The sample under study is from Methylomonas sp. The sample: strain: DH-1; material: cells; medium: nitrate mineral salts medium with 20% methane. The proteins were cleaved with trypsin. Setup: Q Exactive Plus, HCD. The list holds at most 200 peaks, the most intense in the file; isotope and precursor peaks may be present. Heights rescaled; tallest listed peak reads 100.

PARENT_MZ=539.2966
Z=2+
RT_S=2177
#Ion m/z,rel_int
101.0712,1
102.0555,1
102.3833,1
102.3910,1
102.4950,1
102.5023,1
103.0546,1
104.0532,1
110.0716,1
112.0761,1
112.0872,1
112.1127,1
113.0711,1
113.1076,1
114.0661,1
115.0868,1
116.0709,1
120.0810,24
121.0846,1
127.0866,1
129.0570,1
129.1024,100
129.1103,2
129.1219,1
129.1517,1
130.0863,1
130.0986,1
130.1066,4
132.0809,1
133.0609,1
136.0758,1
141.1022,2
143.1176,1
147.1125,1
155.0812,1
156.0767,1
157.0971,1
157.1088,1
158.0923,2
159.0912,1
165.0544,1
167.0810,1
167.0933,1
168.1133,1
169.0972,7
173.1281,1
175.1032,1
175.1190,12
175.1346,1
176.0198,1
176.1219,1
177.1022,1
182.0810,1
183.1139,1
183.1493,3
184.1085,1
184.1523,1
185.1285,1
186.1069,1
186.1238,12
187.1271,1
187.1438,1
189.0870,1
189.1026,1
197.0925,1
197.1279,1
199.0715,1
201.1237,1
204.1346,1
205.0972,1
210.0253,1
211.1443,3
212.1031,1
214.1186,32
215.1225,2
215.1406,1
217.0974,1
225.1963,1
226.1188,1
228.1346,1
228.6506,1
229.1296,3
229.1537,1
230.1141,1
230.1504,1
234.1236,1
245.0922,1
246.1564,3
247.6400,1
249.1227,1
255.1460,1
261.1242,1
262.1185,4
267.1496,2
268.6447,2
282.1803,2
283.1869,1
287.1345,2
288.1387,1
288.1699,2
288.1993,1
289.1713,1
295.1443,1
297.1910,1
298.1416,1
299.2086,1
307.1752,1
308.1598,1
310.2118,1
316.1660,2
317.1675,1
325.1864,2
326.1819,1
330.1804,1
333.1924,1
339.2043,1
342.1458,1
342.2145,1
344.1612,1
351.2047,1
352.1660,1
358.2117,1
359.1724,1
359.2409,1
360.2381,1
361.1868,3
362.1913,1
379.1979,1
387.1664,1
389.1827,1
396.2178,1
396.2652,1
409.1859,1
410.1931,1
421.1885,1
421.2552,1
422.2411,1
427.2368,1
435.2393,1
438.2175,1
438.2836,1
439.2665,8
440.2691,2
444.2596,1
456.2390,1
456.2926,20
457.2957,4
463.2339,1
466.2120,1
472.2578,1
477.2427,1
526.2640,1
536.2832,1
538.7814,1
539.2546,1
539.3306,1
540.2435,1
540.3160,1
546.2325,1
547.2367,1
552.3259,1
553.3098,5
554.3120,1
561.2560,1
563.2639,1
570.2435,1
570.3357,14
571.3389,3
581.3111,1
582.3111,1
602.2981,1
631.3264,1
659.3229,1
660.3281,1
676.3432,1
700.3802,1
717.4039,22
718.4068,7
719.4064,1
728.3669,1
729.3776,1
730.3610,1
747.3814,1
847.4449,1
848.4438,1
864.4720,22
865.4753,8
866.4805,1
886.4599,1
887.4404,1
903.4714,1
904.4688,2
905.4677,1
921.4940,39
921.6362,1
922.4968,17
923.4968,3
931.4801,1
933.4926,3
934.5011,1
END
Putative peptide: (cam)-VGFFNPLAR
P(correct): 85%
Also possible: none of these - 15%
PTMs: carbamidomethylation on the N-terminus; Calculated monoisotopic mass: 1076.5767 Da; Precursor error: +1.8 ppm; Bonds covered: 8 of 8; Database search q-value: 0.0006; Neutral mass: 1076.579 Da; Order not shown by the fragments: none
Assignments: immonium R-NH3 112.0872, immonium F 120.0810, immonium F 13C 121.0846, a1 129.1024, b1 157.0971, y1-H2O 157.1088, y1-NH3 158.0923, y1 175.1190, y1 13C 176.1219, GF-CO internal 177.1022, PL-CO internal 183.1493, NP-CO internal 184.1085, PL-CO internal 13C 184.1523, LA internal 185.1285, a2 186.1238, a2 13C 187.1271, GF internal 205.0972, PL internal 211.1443, NP internal 212.1031, b2 214.1186, b2 13C 215.1225, y4 2+ 228.6506, y2-NH3 229.1296, FN-CO internal 234.1236, y2 246.1564, FN internal 262.1185, FF-CO internal 267.1496, PLA internal 282.1803, PLA internal 13C 283.1869, FF internal 295.1443, NPL internal 325.1864, a3 333.1924, y3-NH3 342.2145, GFF internal 352.1660, FNP internal 359.1724, y3 359.2409, b3 361.1868, b3 13C 362.1913, FFN internal 409.1859, FFN internal 13C 410.1931, y4-H2O 438.2836, y4-NH3 439.2665, y4-NH3 13C 440.2691, y4 456.2926, y4 13C 457.2957, GFFN internal 466.2120, FNPL internal 472.2578, y5-NH3 553.3098, y5-NH3 13C 554.3120, y5 570.3357, y5 13C 571.3389, y6-NH3 700.3802, y6 717.4039, y6 13C 718.4068, y6 13C2 719.4064, y7-NH3 847.4449, y7-NH3 13C 848.4438, y7 864.4720, y7 13C 865.4753, y7 13C2 866.4805, b8 903.4714, y8-NH3 904.4688, y8-NH3 13C 905.4677, y8 921.4940, y8 13C 922.4968, y8 13C2 923.4968